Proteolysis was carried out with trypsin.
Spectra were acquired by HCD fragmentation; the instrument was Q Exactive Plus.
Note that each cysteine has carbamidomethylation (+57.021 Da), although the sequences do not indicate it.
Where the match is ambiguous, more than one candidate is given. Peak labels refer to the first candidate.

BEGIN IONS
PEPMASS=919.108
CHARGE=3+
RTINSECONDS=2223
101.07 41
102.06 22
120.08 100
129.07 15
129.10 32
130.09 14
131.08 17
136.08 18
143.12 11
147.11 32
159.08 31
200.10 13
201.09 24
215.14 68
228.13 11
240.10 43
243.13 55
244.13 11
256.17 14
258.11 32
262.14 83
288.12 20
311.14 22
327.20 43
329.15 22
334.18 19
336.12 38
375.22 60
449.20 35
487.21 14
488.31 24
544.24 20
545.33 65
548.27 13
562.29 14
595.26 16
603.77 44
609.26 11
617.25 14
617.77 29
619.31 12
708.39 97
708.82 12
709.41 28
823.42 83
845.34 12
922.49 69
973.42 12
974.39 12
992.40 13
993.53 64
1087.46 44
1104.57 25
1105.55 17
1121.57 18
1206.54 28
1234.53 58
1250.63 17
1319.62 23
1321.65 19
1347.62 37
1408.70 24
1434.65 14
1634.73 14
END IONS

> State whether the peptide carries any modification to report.
None.

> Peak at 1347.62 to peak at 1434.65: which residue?
The separation is 87.03, consistent with serine (S) at residue mass 87.03.

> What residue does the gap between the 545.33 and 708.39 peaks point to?
Measured gap 163.06 versus residue mass 163.06: a match to tyrosine (Y).

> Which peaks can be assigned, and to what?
[(147.11, "y1"), (262.14, "y2"), (375.22, "y3"), (488.31, "y4"), (545.33, "y5"), (708.39, "y6"), (823.42, "y7"), (922.49, "y8"), (993.53, "y9"), (1121.57, "y10"), (1250.63, "y11"), (1408.70, "y13"), (243.13, "b2"), (973.42, "b8"), (487.21, "b8^2+"), (1087.46, "b9"), (544.24, "b9^2+"), (1234.53, "b10"), (617.77, "b10^2+"), (1347.62, "b11"), (1434.65, "b12"), (1634.73, "b14"), (129.10, "y1-H2O"), (130.09, "y1-NH3"), (244.13, "y2-H2O"), (609.26, "b10-NH3^2+"), (708.82, "b12-H2O^2+"), (215.14, "a2"), (1206.54, "a10"), (1319.62, "a11"), (131.08, "SA-CO internal"), (159.08, "SA internal"), (200.10, "QA internal"), (201.09, "AE internal"), (240.10, "EQ-H2O internal"), (258.11, "EQ internal"), (288.12, "SAE internal"), (311.14, "AEQ-H2O internal"), (329.15, "AEQ internal"), (334.18, "YGL internal"), (336.12, "DYG internal"), (449.20, "AVDY internal"), (101.07, "Q immonium"), (102.06, "E immonium"), (120.08, "F immonium"), (136.08, "Y immonium")]

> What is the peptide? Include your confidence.
IEQDTDRDNFLSAEQAVDYGLIDK
ID confidence: 99%

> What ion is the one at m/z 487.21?
m/z 487.21, ion b8^2+, the first 8 residues (IEQDTDRD), charge 2+.